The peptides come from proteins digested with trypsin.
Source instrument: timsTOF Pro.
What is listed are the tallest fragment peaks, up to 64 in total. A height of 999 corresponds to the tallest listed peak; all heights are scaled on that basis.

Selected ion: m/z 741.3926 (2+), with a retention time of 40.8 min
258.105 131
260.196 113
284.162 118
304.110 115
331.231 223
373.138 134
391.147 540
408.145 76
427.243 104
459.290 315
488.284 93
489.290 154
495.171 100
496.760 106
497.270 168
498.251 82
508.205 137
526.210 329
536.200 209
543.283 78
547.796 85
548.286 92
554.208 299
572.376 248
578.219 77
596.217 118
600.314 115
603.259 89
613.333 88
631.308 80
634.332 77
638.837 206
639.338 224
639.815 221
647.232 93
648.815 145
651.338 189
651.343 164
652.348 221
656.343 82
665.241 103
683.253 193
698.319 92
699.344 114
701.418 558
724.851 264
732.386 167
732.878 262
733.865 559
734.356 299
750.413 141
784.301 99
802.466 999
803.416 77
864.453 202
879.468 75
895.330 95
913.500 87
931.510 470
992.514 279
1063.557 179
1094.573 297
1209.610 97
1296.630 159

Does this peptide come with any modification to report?
None to report.

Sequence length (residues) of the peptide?
Residue count: 13.

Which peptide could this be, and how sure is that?
#1 LGFTAQNVYNQVK, 99%

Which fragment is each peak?
488.284 -> y4, 496.760 -> y8^2, 600.314 -> b6-H2O, 651.343 -> y5, 656.343 -> y11^2, 732.386 -> precursor-H2O^2, 732.878 -> precursor-NH3^2, 750.413 -> y6, 864.453 -> y7, 992.514 -> y8, 1063.557 -> y9

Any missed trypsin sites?
There are none.

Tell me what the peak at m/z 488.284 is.
Peak m/z 488.284 -> y4: the last 4 residues (NQVK), charge 1+.